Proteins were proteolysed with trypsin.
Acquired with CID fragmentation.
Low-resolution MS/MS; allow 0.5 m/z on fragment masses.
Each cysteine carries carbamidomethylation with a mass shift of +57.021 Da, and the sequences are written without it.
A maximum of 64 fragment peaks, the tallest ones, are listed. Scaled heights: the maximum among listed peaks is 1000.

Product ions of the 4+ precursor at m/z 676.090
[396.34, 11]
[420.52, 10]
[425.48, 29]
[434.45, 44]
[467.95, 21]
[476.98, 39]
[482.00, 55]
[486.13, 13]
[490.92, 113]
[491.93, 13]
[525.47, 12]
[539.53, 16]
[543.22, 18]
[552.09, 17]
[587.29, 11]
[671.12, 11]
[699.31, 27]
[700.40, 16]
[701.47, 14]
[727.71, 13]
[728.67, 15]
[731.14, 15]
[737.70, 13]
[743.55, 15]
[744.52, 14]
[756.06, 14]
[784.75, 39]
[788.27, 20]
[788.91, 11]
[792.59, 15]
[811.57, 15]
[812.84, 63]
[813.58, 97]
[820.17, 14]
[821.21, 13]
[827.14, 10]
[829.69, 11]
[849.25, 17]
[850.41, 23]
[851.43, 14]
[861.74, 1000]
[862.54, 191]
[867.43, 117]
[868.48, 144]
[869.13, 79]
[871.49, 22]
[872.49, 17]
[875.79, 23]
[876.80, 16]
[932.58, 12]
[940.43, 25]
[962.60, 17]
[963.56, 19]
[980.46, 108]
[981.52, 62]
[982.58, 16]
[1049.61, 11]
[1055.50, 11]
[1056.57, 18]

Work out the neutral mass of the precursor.
2700.331 Da. Working: subtract the proton mass 1.00728 from the m/z, then multiply by 4.

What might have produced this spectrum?
#1 QIWHSSGAIPGGSNFIGYKNPEVDK (0.99)

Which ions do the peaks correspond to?
861.74 -> y16++; 867.43 -> b8; 490.92 -> b9++; 980.46 -> b9; 812.84 -> y15++; 981.52 -> b9 iso1; 434.45 -> b8++; 784.75 -> y14++; 850.41 -> b8-NH3; 851.43 -> b8-NH3 iso1

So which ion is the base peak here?
Identity of m/z 861.74: y16++ - the last 16 residues (PGGSNFIGYKNPEVDK), charge 2+.

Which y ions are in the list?
y14, y15 and y16.

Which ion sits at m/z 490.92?
Ion b9++ is the peak at m/z 490.92: the first 9 residues (QIWHSSGAI), charge 2+.